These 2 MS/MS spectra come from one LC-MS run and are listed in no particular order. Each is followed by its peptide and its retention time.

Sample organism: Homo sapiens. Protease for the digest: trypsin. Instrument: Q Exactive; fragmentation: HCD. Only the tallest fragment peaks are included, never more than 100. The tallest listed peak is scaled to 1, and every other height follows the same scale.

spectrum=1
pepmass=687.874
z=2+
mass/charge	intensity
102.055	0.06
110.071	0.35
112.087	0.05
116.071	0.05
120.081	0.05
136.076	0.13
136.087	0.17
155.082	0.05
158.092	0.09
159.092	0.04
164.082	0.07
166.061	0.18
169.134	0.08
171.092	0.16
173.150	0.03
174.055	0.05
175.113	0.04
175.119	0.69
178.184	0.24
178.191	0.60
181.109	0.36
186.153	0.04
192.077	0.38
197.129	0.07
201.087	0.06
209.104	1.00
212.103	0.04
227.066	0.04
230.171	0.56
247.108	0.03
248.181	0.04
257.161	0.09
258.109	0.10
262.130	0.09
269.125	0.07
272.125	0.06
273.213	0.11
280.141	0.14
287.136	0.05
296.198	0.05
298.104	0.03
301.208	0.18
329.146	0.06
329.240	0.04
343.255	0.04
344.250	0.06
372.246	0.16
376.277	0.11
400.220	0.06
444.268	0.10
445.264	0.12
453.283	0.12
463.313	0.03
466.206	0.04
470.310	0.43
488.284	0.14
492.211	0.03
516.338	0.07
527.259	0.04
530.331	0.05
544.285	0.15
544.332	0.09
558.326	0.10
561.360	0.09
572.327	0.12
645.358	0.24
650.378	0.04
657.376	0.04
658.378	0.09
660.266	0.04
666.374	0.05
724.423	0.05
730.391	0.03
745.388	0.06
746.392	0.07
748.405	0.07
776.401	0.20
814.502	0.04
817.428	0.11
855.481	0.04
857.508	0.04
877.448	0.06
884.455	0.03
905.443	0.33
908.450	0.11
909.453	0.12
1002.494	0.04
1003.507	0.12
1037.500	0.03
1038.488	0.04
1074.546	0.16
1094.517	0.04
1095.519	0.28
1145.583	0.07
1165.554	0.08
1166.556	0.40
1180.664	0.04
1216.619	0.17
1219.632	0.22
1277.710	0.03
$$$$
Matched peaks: 175.119 y1 +R, 470.310 y4 +PVV, 730.391 y6 +ME, 817.428 y7 +S, 1003.507 y8 +W, 1074.546 y9 +A, 301.208 b1 +(tmt)-A, 372.246 b2 +A, 558.326 b3 +W, 645.358 b4 +S, 776.401 b5 +M, 905.443 b6 +E, 1002.494 b7 +P, 158.092 y1-NH3, 257.161 y2-NH3, 453.283 y4-NH3, 273.213 a1, 344.250 a2, 530.331 a3, 748.405 a5, 877.448 a6, 296.198 PVV internal, 102.055 E immonium, 112.087 R-NH3 immonium, 159.092 W immonium, 230.171 cleaved tag
Candidates: {"(tmt)-AAWSMEPVVR": "very high, 99%"}
Recorded at 79.3 min

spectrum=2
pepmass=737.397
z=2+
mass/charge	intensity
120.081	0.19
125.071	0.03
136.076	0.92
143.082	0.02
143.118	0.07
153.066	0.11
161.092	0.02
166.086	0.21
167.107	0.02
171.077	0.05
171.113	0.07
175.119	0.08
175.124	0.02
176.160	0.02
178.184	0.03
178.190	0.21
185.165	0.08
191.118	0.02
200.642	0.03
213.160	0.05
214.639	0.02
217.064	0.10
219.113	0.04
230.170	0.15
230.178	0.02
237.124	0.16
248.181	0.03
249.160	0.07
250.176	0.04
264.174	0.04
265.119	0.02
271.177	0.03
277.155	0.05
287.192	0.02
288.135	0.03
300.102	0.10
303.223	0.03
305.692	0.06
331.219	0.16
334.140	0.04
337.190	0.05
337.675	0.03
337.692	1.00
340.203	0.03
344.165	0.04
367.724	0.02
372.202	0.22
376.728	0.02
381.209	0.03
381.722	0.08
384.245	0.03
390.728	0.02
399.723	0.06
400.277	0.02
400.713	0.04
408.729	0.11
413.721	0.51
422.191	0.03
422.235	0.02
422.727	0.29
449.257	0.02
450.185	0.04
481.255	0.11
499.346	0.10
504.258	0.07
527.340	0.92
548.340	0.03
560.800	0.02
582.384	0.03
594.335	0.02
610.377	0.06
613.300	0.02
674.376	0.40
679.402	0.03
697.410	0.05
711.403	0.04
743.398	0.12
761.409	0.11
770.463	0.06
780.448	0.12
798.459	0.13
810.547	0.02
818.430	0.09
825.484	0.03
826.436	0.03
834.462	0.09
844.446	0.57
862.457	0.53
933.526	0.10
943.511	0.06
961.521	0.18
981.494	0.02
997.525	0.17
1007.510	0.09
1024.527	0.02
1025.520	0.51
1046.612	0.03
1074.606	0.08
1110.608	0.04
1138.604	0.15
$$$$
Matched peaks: 166.086 y1 +F, 237.124 y2 +A, 331.219 b1 +(tmt)-T, 527.340 b3 +PV, 674.376 b4 +M(ox), 761.409 b5 +S, 862.457 b6 +T, 1025.520 b7 +Y, 1138.604 b8 +L, 219.113 y2-H2O, 610.377 b4-CH4SO, 697.410 b5-CH4SO, 743.398 b5-H2O, 798.459 b6-CH4SO, 844.446 b6-H2O, 961.521 b7-CH4SO, 1007.510 b7-H2O, 1074.606 b8-CH4SO, 303.223 a1, 400.277 a2, 499.346 a3, 834.462 a6, 997.525 a7, 1110.608 a8, 143.118 VA-CO internal, 171.113 VA internal, 185.165 LV-CO internal, 213.160 LV internal, 249.160 YL-CO internal, 265.119 TY internal, 277.155 YL internal, 344.165 PVM(ox) internal, 120.081 F immonium, 136.076 Y immonium, 230.170 cleaved tag
Candidates: {"(tmt)-TPVM(ox)STYLVAF": "very high, 99%"}
Recorded at 98.9 min